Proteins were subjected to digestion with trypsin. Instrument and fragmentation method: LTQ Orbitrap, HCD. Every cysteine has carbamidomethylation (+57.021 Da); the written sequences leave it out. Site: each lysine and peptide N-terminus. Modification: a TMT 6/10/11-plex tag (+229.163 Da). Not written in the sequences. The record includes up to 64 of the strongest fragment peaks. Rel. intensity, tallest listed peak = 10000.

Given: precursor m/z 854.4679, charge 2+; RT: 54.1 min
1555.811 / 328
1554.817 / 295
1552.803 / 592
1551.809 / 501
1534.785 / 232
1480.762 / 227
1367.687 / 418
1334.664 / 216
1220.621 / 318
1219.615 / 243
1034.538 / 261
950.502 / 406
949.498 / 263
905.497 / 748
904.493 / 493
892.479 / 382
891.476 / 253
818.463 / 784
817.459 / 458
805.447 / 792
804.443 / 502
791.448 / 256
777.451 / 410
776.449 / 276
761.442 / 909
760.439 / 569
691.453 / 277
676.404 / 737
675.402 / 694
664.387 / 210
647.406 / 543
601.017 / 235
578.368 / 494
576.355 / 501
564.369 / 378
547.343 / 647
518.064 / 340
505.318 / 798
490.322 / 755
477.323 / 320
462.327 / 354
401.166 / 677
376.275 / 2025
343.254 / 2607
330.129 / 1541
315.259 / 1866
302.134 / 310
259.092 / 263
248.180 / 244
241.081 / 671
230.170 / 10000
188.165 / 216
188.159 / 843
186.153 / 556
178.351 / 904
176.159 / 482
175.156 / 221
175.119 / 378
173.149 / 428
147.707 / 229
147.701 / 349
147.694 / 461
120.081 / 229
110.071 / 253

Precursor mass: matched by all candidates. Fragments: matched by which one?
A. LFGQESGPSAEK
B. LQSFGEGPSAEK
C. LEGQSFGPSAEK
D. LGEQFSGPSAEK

A, sequence LFGQESGPSAEK. Count the b and y ions that match: 12 for A, 7 for B, 7 for C and 9 for D.

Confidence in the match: 0.99
Marked peaks: 120.08 (imm. F), 230.17 (whole tag), 315.26 (a1+), 343.25 (b1+), 376.28 (y1+), 462.33 (a2+), 490.32 (b2+), 505.32 (y2+), 547.34 (b3+), 576.36 (y3+), 647.41 (a4+), 675.40 (b4+), 760.44 (y5+), 776.45 (a5+), 804.44 (b5+), 817.46 (y6+), 891.48 (b6+), 904.49 (y7+)